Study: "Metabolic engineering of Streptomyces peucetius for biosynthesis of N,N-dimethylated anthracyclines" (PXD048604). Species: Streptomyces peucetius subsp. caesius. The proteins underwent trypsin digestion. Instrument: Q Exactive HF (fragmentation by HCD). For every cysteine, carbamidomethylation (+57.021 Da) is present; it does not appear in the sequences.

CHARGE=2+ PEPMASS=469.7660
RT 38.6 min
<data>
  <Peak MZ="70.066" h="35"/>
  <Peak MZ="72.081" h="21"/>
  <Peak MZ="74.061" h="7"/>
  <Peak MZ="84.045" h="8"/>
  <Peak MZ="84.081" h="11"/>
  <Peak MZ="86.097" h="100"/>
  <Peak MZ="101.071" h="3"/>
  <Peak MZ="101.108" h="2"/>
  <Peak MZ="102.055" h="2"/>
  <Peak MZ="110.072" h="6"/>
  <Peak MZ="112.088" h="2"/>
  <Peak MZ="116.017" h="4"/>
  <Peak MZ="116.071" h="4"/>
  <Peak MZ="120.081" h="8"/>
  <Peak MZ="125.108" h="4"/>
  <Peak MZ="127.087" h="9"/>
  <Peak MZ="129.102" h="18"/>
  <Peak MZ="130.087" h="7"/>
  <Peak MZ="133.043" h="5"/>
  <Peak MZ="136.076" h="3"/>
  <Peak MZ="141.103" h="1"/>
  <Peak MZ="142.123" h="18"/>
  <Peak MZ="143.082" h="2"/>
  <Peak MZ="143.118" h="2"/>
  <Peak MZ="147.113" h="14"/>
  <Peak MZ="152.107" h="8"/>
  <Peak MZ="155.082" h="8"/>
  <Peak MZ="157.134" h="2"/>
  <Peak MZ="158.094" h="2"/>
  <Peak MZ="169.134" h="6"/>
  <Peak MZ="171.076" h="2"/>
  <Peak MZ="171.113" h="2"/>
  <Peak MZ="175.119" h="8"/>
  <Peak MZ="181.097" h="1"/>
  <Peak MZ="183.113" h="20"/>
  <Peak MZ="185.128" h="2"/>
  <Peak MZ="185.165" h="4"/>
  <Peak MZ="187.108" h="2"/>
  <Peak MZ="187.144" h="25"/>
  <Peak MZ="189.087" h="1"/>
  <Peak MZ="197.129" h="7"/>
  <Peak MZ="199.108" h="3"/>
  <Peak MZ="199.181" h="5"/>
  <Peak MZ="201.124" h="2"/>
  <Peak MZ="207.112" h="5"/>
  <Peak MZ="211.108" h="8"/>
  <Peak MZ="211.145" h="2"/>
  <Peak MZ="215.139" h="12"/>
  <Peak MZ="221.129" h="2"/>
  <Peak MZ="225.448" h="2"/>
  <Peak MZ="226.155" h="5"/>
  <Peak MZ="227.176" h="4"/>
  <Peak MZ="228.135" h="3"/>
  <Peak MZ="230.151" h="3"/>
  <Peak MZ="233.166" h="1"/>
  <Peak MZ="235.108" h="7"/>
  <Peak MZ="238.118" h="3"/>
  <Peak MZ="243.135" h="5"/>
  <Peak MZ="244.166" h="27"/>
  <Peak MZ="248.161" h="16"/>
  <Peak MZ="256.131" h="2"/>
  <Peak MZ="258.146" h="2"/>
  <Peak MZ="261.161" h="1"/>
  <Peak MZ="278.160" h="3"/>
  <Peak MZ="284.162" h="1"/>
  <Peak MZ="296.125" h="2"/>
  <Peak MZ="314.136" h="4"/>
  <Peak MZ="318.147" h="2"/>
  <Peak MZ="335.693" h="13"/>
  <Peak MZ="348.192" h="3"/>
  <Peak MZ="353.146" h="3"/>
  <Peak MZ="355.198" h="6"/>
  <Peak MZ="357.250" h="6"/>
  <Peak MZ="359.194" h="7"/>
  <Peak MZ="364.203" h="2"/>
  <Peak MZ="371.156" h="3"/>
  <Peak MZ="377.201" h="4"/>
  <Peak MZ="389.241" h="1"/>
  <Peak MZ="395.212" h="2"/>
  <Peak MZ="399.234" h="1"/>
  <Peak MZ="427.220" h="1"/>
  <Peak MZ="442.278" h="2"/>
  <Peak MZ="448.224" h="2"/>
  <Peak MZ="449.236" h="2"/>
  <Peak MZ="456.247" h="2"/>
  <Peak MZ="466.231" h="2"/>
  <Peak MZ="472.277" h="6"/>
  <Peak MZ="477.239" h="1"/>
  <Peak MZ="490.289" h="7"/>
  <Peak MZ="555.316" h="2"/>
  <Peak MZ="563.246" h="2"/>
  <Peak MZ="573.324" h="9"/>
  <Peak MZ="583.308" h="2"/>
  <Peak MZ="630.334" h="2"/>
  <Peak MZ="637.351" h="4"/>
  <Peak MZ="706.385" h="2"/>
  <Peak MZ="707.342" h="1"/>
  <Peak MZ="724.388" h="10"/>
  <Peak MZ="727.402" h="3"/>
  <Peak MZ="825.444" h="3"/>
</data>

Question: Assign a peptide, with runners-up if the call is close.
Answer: LTSFLETK (prob. 99%)

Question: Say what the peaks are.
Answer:
T immonium 74.061
E-18 immonium 84.045
K-17 immonium 84.081
L/I immonium 86.097
K immonium 101.108
E immonium 102.055
F immonium 120.081
y1-18 129.102
y1-17 130.087
y1 147.113
a2 187.144
b2-18 197.129
b2 215.139
y2-18 230.151
y2 248.161
b3-18 284.162
internal SFL 348.192
y3-18 359.194
y3 377.201
b4 449.236
y4-18 472.277
internal SFLE 477.239
y4 490.289
y5 637.351
y6-18 706.385
y6 724.388
y7 825.444

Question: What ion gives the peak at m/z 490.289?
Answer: m/z 490.289 = y4; the last 4 residues (LETK), charge 1+.

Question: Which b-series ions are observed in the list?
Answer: b2 and b4.